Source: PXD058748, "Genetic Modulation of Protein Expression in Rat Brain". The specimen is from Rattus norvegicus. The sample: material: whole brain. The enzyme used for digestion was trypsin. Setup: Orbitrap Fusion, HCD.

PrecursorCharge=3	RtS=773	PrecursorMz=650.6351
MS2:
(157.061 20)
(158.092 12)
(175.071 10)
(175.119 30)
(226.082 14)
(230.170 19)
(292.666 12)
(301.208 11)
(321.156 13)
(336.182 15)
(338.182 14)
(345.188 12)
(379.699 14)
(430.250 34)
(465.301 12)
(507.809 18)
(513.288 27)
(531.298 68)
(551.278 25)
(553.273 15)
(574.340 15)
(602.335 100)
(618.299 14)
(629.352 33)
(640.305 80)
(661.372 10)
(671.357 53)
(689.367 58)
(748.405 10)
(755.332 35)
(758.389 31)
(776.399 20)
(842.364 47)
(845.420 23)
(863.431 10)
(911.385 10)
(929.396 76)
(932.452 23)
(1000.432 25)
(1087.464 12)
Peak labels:
* 157.061 = int SS-H2O
* 158.092 = y1-NH3
* 175.071 = int SS
* 175.119 = y1
* 230.170 = whole tag
* 301.208 = b1
* 321.156 = y2-NH3
* 338.182 = y2
* 430.250 = b2
* 513.288 = b3-H2O
* 531.298 = b3
* 553.273 = y4
* 574.340 = a4
* 602.335 = b4
* 640.305 = y5
* 661.372 = a5
* 671.357 = b5-H2O
* 689.367 = b5
* 748.405 = a6
* 755.332 = y6
* 758.389 = b6-H2O
* 776.399 = b6
* 842.364 = y7
* 845.420 = b7-H2O
* 863.431 = b7
* 911.385 = y8-H2O
* 929.396 = y8
* 932.452 = b8-H2O
* 1000.432 = y9
* 1087.464 = y10
Peptide matches: {"(tmt)-AETASSSSASSDSSQYR": 0.99}
Molecular formula: C74[13C]4H125N22[15N]O35 | Monoisotopic mass: 1948.8813 Da | Error: +1.1 ppm | Intensity explained: 84% | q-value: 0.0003 | Measured neutral mass: 1948.883 Da | Order not fixed by the main ion series: S14-Q15